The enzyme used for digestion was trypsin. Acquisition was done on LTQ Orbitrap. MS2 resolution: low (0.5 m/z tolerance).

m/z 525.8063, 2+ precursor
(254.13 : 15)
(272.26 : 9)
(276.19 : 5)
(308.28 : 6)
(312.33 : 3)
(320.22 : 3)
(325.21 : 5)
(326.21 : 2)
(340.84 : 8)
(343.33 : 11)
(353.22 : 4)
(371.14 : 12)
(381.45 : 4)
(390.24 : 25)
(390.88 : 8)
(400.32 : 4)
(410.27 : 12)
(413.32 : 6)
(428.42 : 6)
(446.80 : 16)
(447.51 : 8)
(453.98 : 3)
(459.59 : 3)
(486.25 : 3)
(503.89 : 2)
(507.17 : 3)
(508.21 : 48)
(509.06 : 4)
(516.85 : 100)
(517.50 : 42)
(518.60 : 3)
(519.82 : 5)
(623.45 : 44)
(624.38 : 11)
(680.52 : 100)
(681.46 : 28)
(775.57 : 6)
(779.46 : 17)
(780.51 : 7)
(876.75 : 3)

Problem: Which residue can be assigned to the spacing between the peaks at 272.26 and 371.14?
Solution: The spacing comes out at 98.88. That corresponds to valine (V), residue mass 99.07.

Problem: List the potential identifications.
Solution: GTLVGPLHTR
Assignment confidence: 0.99

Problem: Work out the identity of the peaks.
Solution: 276.19 is y(2), 413.32 is y(3), 623.45 is y(5), 312.33 is y(5)(2+), 680.52 is y(6), 340.84 is y(6)(2+), 779.46 is y(7), 390.24 is y(7)(2+), 446.80 is y(8)(2+), 272.26 is b(3), 371.14 is b(4), 428.42 is b(5), 775.57 is b(8), 876.75 is b(9), 254.13 is b(3)-H2O, 353.22 is b(4)-H2O, 410.27 is b(5)-H2O, 343.33 is a(4), 400.32 is a(5), 516.85 is precursor-H2O(2+), 624.38 is y(5) 13C, 681.46 is y(6) 13C, 780.51 is y(7) 13C

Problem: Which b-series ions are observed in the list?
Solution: b3, b4, b5, b8 and b9.

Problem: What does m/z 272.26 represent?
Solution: The ion at m/z 272.26 is b(3), corresponding to the first 3 residues (GTL), charge 1+.

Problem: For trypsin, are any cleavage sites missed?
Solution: No missed cleavages.